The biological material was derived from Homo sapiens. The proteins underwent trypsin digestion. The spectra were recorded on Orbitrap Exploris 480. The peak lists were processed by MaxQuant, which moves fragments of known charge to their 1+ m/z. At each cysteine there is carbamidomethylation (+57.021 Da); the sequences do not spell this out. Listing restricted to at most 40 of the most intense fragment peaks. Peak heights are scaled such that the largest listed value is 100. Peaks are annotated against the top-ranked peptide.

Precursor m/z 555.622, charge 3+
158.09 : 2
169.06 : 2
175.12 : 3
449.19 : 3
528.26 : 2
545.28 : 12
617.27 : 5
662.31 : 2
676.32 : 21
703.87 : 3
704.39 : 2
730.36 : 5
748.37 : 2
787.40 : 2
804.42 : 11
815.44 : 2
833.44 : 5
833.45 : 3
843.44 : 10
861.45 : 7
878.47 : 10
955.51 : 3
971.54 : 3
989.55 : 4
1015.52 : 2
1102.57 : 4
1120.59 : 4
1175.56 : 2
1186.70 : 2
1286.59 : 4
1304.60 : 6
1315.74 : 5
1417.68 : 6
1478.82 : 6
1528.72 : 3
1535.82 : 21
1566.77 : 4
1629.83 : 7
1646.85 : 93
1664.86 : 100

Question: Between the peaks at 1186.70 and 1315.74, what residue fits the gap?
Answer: The residue matching the gap of 129.04 is glutamate (E), residue mass 129.04.

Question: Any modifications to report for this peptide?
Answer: Modifications to report: none.

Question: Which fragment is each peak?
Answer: y1-NH3 (158.09); b2-H2O (169.06); y1 (175.12); y4-NH3 (528.26); y4 (545.28); b5-H2O (617.27); y5 (676.32); b6-H2O (730.36); b6 (748.37); y6-NH3 (787.40); y6 (804.42); b7-H2O (843.44); b7 (861.45); b8-H2O (971.54); b8 (989.55); b9-H2O (1102.57); b9 (1120.59); y9 (1186.70); y10 (1315.74); y12 (1535.82); p (1664.86)

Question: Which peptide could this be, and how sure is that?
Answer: EGYERLLKMQNQR, probability 0.99

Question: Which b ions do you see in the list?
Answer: b6, b7, b8 and b9.

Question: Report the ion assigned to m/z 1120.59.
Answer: m/z 1120.59 is b9: the first 9 residues (EGYERLLKM), charge 1+.

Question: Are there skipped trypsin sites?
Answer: The number of missed sites is 2: after R5 and K8.

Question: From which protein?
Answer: Ferritin light chain (FTL, P02792), residues 61 to 73.